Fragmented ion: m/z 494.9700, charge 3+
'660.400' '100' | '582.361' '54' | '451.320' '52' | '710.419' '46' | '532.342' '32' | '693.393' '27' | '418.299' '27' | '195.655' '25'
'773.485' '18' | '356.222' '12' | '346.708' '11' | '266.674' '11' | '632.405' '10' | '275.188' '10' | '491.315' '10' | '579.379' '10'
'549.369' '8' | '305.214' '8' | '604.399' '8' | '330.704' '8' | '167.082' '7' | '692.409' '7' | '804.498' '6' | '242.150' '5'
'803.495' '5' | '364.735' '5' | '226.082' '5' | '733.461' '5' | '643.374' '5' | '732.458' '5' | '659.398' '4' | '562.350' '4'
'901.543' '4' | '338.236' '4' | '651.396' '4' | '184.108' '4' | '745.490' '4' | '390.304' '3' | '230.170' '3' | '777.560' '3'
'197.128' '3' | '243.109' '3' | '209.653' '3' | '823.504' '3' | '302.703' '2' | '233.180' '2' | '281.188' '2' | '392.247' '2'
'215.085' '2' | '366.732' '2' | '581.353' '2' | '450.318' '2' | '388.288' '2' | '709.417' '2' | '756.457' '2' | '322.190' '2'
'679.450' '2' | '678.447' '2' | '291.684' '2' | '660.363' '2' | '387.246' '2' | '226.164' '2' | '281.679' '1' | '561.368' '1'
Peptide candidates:
#1 (tmtpro)-INQIQMK(tmtpro) | 0.99
Modifications: a TMTpro tag on the N-terminus and a TMTpro tag on K7; Elemental formula: C53[13C]14H117N13[15N]4O17S; Calculated monoisotopic mass: 1481.8885 Da; Residues whose order the peaks leave open: none
Fragment ions:
226.164  y1 2+
242.150  int(QI)
243.109  int(NQ)
291.684  y2 2+
305.214  whole tag
390.304  a1
418.299  b1
451.320  y1
532.342  b2
582.361  y2
632.405  a3
643.374  b3-NH3
660.400  b3
692.409  y3-H2O
693.393  y3-NH3
710.419  y3
745.490  a4
756.457  b4-NH3
773.485  b4
823.504  y4
901.543  b5

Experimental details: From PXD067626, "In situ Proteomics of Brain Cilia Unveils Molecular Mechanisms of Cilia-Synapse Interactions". The sample was obtained from Mus musculus. For digestion, trypsin was used. For these spectra the fragmentation method was HCD.